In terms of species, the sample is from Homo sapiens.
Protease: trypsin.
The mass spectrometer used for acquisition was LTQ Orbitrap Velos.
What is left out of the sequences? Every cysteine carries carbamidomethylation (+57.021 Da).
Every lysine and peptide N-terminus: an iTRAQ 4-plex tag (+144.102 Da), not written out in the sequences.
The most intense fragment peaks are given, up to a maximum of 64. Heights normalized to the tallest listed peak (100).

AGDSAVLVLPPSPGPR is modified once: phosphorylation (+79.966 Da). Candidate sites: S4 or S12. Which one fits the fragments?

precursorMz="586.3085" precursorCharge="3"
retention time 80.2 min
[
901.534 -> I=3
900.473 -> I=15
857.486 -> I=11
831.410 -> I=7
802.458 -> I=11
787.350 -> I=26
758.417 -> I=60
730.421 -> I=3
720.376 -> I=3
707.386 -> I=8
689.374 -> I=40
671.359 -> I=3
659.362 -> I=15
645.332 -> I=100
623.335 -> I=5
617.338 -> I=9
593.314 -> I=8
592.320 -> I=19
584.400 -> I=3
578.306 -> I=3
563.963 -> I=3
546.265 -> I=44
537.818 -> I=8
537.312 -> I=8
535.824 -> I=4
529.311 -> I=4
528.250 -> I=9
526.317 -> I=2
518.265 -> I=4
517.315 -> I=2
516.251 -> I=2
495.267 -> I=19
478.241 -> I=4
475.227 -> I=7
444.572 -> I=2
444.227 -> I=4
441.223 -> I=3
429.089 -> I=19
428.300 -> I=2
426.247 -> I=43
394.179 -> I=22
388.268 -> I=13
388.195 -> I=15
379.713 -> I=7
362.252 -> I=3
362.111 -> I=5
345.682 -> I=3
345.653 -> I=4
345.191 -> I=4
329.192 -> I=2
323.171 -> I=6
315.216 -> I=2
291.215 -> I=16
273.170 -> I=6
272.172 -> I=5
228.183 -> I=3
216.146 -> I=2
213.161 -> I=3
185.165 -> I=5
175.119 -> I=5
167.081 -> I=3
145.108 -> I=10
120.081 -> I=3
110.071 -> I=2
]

The modification is placed on S12, which gives AGDSAVLVLPPS(+79.97)PGPR. The site that agrees with b5 at 546.265, b6 at 645.332 and b7 at 758.417 is S12 and not S4.

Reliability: near certain, 99%
Matched peaks:
* 175.119 = y1
* 272.172 = y2
* 329.192 = y3
* 426.247 = y4
* 345.653 = y6^2
* 787.350 = y7
* 394.179 = y7^2
* 216.146 = b1
* 273.170 = b2
* 388.195 = b3
* 475.227 = b4
* 546.265 = b5
* 645.332 = b6
* 758.417 = b7
* 857.486 = b8
* 495.267 = y5-H3PO4
* 592.320 = y6-H3PO4
* 689.374 = y7-H3PO4
* 345.191 = y7-H3PO4^2
* 802.458 = y8-H3PO4
* 901.534 = y9-H3PO4
* 528.250 = b5-H2O
* 617.338 = a6
* 730.421 = a7
* 185.165 = internal VL-CO
* 213.161 = internal VL
* 362.111 = internal PPS(+79.97)
* 145.108 = cleaved tag